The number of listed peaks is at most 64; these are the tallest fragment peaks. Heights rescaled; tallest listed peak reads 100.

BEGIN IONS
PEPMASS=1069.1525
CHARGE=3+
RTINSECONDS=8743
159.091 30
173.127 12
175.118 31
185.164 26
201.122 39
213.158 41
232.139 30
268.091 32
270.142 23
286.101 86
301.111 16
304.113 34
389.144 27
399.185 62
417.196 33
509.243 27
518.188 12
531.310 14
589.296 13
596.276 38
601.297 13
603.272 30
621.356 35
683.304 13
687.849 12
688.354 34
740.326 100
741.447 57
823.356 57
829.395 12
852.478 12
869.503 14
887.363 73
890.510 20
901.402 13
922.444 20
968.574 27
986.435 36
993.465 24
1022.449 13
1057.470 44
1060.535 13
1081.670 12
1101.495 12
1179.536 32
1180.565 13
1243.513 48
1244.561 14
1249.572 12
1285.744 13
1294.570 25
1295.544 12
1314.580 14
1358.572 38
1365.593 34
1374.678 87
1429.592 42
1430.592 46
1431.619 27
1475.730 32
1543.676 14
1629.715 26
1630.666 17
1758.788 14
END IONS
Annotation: y1 (175.118), y2 (232.139), y4 (509.243), y5 (596.276), y6 (683.304), y7 (740.326), y8 (887.363), y9 (986.435), y10 (1057.470), y12 (1243.513), y13 (1358.572), y14 (1429.592), y16 (1629.715), b3 (304.113), b4 (417.196), b5 (603.272), y10-CH4SO (993.465), y12-CH4SO (1179.536), y14-CH4SO (1365.593), b3-H2O (286.101), b4-H2O (399.185), b10-H2O (1101.495), internal-SI-CO (173.127), internal-SI (201.122), immonium W (159.091), y14 M+1 (1430.592)
Sequences that fit: {"DSTIWWTSAAESIQSLADGEAVM(+15.99)GSSYNGR": "confident"}
Mods: oxidation on M23; Chemical formula: C136H205N37O51S; Intensity explained: 54%; Bond coverage: 16 of 29; Measured neutral mass: 3204.436 Da; Order not shown by the fragments: D1-T3, W6-Q14, S15-L16, G19-E20, Y27-N28

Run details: Peptides were produced with trypsin as the protease. The instrument in this experiment was Q Exactive.